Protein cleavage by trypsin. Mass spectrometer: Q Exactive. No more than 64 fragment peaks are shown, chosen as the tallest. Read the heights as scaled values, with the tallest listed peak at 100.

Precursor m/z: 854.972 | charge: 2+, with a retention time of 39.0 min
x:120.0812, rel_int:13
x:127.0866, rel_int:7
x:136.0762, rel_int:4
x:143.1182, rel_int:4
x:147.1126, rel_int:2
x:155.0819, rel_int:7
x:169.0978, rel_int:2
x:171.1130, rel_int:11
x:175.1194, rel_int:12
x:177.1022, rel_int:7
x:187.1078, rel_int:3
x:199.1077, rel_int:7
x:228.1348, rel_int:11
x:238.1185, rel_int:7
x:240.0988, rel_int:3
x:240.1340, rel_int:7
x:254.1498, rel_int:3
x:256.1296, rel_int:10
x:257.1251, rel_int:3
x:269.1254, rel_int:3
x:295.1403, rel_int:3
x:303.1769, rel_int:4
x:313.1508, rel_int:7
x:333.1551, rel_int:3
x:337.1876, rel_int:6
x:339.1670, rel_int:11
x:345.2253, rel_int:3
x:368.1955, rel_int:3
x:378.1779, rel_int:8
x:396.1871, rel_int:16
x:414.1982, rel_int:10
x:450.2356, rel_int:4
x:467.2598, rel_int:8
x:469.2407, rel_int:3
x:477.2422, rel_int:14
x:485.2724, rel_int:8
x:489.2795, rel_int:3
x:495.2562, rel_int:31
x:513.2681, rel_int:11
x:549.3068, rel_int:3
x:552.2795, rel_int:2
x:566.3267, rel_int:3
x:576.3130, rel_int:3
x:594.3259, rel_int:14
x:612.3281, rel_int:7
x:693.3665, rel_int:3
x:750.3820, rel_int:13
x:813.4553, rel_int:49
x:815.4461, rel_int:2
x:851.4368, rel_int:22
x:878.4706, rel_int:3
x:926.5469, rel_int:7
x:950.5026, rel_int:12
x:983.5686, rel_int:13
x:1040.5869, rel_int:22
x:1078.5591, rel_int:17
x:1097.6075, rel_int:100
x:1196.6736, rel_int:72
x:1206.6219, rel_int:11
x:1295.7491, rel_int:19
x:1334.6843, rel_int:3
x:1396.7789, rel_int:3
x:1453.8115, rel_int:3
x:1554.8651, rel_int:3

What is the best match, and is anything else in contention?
{"GPTGTVVGGGLPSANVGLR": "secure"}

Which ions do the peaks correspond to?
127.0866: a2
155.0819: b2
175.1194: y1
199.1077: int. PT
228.1348: a3
238.1185: b3-H2O
256.1296: b3
295.1403: b4-H2O
313.1508: b4
345.2253: y3
396.1871: b5-H2O
414.1982: b5
469.2407: int. PSANV
485.2724: a6
495.2562: b6-H2O
513.2681: b6
549.3068: y12++
594.3259: b7-H2O
813.4553: y8
878.4706: b11-H2O
926.5469: y9
983.5686: y10
1040.5869: y11
1097.6075: y12
1196.6736: y13
1295.7491: y14
1396.7789: y15
1453.8115: y16
1554.8651: y17
Another precursor seems to contribute: AVGFQQQVTGGFSVGAR, 2+, precursor 854.94. Ions: b2 171.1130, y3 303.1769, y5 489.2795, y7 693.3665, y9 851.4368, y10 950.5026, y11 1078.5591, y12 1206.6219, y13 1334.6843